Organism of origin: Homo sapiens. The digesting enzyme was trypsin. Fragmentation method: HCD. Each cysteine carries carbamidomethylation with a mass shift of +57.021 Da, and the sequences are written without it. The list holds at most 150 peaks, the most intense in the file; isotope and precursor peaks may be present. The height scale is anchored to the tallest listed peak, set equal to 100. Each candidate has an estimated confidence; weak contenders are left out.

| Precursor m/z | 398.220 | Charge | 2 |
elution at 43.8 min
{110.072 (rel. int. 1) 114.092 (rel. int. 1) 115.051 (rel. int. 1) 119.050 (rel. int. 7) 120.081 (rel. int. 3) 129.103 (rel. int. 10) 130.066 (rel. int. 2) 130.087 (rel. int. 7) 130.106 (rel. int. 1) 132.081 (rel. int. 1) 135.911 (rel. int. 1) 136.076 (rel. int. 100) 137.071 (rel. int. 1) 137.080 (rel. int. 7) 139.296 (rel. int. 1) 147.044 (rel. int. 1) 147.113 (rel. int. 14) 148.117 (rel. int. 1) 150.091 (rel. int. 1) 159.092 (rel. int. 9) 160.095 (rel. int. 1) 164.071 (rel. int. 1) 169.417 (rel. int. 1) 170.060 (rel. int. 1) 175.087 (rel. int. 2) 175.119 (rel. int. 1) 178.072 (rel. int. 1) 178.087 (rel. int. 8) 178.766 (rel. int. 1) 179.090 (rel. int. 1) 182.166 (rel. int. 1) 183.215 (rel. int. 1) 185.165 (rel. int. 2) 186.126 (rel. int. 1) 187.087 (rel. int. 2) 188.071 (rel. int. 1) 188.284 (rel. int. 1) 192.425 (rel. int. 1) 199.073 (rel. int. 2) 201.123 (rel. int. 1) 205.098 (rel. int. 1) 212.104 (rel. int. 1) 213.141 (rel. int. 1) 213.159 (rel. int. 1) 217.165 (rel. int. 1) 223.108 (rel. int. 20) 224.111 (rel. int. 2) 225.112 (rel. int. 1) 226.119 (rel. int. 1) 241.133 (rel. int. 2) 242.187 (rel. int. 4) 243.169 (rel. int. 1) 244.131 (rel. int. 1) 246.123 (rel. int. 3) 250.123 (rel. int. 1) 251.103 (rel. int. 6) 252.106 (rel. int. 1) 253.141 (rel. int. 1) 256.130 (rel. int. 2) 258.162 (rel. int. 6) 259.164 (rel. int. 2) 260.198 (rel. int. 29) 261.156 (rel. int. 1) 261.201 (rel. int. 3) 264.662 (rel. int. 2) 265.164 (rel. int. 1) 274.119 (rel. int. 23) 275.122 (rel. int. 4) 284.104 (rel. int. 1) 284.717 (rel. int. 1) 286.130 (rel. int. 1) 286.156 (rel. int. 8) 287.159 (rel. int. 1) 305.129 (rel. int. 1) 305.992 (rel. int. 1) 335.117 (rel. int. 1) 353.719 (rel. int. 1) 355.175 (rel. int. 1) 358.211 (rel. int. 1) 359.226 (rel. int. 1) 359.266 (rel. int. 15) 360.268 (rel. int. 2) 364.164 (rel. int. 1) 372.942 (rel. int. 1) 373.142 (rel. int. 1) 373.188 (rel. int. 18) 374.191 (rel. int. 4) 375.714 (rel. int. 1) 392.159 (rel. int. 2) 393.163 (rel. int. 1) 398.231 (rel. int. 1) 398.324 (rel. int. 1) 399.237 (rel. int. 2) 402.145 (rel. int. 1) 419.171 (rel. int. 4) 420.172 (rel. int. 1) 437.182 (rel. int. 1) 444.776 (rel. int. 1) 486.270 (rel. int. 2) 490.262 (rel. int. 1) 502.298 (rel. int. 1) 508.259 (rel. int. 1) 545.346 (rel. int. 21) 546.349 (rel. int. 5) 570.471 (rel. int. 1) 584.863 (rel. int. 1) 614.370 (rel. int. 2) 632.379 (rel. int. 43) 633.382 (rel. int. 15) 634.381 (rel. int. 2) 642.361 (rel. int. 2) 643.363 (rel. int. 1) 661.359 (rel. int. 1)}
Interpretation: YSWVLK, 90%
PTMs: none
Chemical formula: C40H58N8O9
Intensity explained: 87%
Bond coverage: 5 of 5
Protein match: Cysteine protease ATG4C (ATG4C, Q96DT6)
Position in protein: 25-30
Taxon: Homo sapiens
Order taken from the database: none
Peaks accounted for: 129.103 = y1-18 | 130.087 = y1-17 | 130.106 = y1-18 iso1 | 136.076 = imm Y | 137.080 = imm Y iso1 | 147.113 = y1 | 148.117 = y1 iso1 | 159.092 = imm W | 160.095 = imm W iso1 | 185.165 = internal-VL-28 | 213.159 = internal-VL | 223.108 = a2 | 224.111 = a2 iso1 | 225.112 = a2 iso2 | 242.187 = y2-18 | 243.169 = y2-17 | 246.123 = internal-SW-28 | 251.103 = b2 | 252.106 = b2 iso1 | 258.162 = internal-WV-28 | 259.164 = internal-WV-28 iso1 | 260.198 = y2 | 261.201 = y2 iso1 | 264.662 = y4-17^2 | 265.164 = y4-17^2 iso1 | 274.119 = internal-SW | 275.122 = internal-SW iso1 | 286.156 = internal-WV | 287.159 = internal-WV iso1 | 355.175 = internal-SWV-18 | 359.266 = y3 | 360.268 = y3 iso1 | 373.188 = internal-SWV | 374.191 = internal-SWV iso1 | 399.237 = internal-WVL | 419.171 = b3-18 | 420.172 = b3-18 iso1 | 437.182 = b3 | 486.270 = internal-SWVL | 545.346 = y4 | 546.349 = y4 iso1 | 614.370 = y5-18 | 632.379 = y5 | 633.382 = y5 iso1 | 634.381 = y5 iso2